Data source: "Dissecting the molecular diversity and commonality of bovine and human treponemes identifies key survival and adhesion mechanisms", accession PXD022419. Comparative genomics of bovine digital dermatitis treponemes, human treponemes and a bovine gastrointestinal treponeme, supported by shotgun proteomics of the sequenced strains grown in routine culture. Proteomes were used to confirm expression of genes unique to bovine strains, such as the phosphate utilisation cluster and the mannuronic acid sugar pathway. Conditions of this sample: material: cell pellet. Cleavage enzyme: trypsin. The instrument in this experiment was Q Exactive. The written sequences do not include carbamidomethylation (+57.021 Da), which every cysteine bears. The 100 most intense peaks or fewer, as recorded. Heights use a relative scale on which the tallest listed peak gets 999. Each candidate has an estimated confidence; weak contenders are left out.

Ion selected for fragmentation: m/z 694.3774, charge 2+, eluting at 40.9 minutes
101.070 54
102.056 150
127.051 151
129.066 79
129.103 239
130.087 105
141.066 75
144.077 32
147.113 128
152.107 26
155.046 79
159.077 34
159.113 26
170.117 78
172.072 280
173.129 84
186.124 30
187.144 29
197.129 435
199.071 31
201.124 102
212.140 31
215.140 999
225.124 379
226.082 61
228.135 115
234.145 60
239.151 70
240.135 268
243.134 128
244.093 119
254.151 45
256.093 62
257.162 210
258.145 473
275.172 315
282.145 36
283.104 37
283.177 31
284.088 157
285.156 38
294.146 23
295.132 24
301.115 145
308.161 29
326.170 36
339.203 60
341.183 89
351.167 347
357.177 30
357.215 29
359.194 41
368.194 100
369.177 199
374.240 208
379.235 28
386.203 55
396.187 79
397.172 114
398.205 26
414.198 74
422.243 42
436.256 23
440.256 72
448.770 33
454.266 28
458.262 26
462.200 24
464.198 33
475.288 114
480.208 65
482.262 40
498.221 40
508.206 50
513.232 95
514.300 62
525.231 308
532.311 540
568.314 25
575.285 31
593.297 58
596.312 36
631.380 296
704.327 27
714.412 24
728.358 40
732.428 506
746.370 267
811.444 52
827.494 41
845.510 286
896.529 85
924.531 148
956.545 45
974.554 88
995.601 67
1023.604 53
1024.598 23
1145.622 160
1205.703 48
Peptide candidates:
* ELGNELTVGTVQK, firm
Modifications: none | Formula: C59H102N16O22 | Calculated monoisotopic mass: 1386.7355 Da | Precursor error: +3.4 ppm | Intensity explained: 64% | Bonds covered: 10 of 12 | Source protein: Uncharacterized protein (HMPREF9195_00673, A0AA87NUT8) | Residues: 81-93 | Precursor neutral mass: 1386.740 Da | Order taken from the database: E1-L2, G3-N4
Matched peaks: {"147.113": "y(1)", "275.172": "y(2)", "374.240": "y(3)", "475.288": "y(4)", "532.311": "y(5)", "631.380": "y(6)", "732.428": "y(7)", "845.510": "y(8)", "974.554": "y(9)", "1145.622": "y(11)", "243.134": "b(2)", "414.198": "b(4)", "129.103": "y(1)-H2O", "130.087": "y(1)-NH3", "257.162": "y(2)-H2O", "258.145": "y(2)-NH3", "357.215": "y(3)-NH3", "458.262": "y(4)-NH3", "514.300": "y(5)-H2O", "714.412": "y(7)-H2O", "827.494": "y(8)-H2O", "956.545": "y(9)-H2O", "225.124": "b(2)-H2O", "282.145": "b(3)-H2O", "396.187": "b(4)-H2O", "397.172": "b(4)-NH3", "525.231": "b(5)-H2O", "102.056": "a(1)", "215.140": "a(2)", "386.203": "a(4)", "141.066": "int GT-H2O", "144.077": "int GN-CO", "159.077": "int GT", "172.072": "int GN", "173.129": "int TV-CO", "201.124": "int TV", "226.082": "int NE-H2O", "228.135": "int VQ", "244.093": "int NE", "283.104": "int GNE-H2O", "285.156": "int LGN", "301.115": "int GNE", "357.177": "int NEL", "359.194": "int TVGT", "101.070": "Q immonium"}
Probable second peptide in the scan: VSSGIRPNLVVTIPGKDDSK (3+), giving y(2) 234.145, y(4) 464.198, y(7) 746.370, b(8) 811.444, b(9) 924.531